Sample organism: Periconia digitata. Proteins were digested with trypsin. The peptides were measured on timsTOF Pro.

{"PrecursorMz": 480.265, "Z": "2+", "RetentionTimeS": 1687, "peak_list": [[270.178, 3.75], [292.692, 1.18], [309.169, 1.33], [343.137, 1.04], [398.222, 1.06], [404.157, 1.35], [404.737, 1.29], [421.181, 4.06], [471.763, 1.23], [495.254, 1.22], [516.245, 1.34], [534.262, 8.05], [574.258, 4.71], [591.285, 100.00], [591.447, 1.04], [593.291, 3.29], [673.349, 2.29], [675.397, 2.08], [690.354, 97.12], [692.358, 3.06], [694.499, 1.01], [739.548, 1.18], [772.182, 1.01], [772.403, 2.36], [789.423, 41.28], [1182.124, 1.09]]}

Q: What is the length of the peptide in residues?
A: 9 residues.

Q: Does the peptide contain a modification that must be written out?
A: No, nothing to report.

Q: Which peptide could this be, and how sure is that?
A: GIVVGLMDR - 0.99

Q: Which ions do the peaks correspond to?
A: b3 (270.18) | y3-17 (404.16) | y3 (421.18) | y4 (534.26) | y5-17 (574.26) | y5 (591.29) | y6 (690.35) | y7 (789.42)

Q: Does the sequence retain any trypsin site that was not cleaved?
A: Zero missed sites.